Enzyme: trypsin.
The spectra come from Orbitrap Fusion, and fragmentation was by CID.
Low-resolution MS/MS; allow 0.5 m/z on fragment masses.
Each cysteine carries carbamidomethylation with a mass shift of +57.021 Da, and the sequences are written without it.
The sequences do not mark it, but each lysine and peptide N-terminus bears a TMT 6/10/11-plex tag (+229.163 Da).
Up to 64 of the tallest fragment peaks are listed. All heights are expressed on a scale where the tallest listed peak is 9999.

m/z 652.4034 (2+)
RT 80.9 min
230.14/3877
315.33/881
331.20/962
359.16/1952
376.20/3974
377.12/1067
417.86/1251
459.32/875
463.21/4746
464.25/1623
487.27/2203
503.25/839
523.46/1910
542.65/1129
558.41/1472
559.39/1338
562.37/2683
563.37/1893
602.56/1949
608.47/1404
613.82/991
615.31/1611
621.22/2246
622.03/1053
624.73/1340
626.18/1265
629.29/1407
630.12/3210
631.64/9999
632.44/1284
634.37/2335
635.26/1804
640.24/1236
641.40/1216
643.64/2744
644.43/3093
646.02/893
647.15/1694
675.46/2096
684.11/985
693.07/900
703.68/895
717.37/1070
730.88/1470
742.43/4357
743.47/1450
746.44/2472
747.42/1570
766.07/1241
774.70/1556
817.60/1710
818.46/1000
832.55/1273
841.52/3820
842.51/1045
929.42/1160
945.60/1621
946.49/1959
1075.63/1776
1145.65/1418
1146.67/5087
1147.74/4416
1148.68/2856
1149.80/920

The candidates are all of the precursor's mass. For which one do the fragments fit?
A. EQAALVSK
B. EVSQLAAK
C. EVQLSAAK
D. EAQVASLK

A; EQAALVSK. Matched b and y ions stand at 13 for A, 4 for B, 3 for C and 6 for D.

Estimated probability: 0.99
Ions assigned: y2 = 463.21; b5 = 742.43; y1 = 376.20; b6 = 841.52; precursor-H2O^2+ = 643.64; y3 = 562.37; y5 = 746.44; b2 = 487.27; y4 = 675.46; b1 = 359.16; y6 = 817.60; y2 M+1 = 464.25; y7 = 945.60; b3 = 558.41; b5 M+1 = 743.47; b4 = 629.29; y1 M+1 = 377.12; b6 M+1 = 842.51; y6 M+1 = 818.46; a1 = 331.20; a2 = 459.32